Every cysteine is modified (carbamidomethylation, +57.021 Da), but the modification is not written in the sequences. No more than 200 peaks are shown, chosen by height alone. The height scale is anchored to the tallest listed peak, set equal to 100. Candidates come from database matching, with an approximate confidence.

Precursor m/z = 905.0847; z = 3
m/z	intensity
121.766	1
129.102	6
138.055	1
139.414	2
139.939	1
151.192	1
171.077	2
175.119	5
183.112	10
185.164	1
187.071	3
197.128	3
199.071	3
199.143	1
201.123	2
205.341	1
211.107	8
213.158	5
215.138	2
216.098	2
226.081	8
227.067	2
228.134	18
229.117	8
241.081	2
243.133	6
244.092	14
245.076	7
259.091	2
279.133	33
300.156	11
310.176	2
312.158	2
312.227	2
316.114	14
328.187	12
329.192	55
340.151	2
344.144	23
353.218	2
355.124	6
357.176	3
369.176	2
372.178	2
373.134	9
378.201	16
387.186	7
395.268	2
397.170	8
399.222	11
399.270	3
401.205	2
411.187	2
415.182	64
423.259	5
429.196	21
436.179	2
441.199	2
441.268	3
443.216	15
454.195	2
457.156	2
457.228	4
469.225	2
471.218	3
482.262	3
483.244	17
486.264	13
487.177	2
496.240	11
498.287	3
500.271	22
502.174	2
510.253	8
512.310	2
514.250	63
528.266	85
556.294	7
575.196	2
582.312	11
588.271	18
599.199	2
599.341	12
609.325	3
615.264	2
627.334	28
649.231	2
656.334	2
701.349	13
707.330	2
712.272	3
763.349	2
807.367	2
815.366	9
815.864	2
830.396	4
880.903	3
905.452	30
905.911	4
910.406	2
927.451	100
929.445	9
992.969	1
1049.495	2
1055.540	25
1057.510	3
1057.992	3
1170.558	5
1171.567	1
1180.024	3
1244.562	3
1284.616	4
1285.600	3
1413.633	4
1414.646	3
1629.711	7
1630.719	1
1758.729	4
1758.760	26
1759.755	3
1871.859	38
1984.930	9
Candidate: LNENEEIIESEENDKPEIGSDGPR
Assignment confidence: 0.99
Lower-ranked matches: -
Modifications: none
Precursor mass error: -1.5 ppm
Share of listed intensity explained: 44%
Bond coverage: 18 of 23
Measured neutral mass: 2712.232 Da
Annotated peaks:
m/z 175.119: y1
m/z 211.107: b2-NH3
m/z 228.134: b2
m/z 300.156: int EIG
m/z 329.192: y3
m/z 340.151: b3-NH3
m/z 355.124: int ENE-H2O
m/z 357.176: b3
m/z 373.134: int ENE
m/z 387.186: int EIGS
m/z 454.195: b4-NH3
m/z 471.218: b4
m/z 487.177: int NENE
m/z 502.174: int ENEE
m/z 528.266: y10++
m/z 588.271: y6
m/z 701.349: y7
m/z 707.330: y13++
m/z 712.272: b6-NH3
m/z 763.349: y14-NH3++
m/z 815.366: y15++
m/z 815.864: y15++ isotope
m/z 830.396: y8
m/z 910.406: y9-NH3
m/z 927.451: y9
m/z 992.969: y18++
m/z 1055.540: y10
m/z 1057.510: y19++
m/z 1170.558: y11
m/z 1171.567: y11 isotope
m/z 1284.616: y12
m/z 1413.633: y13
m/z 1414.646: y13 isotope
m/z 1629.711: y15
m/z 1630.719: y15 isotope
m/z 1758.760: y16
m/z 1759.755: y16 isotope
m/z 1871.859: y17
m/z 1984.930: y18

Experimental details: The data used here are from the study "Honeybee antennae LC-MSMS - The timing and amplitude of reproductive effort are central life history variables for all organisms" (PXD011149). Sample: Apis mellifera. The sample was digested using trypsin. The mass spectrometer was Q Exactive.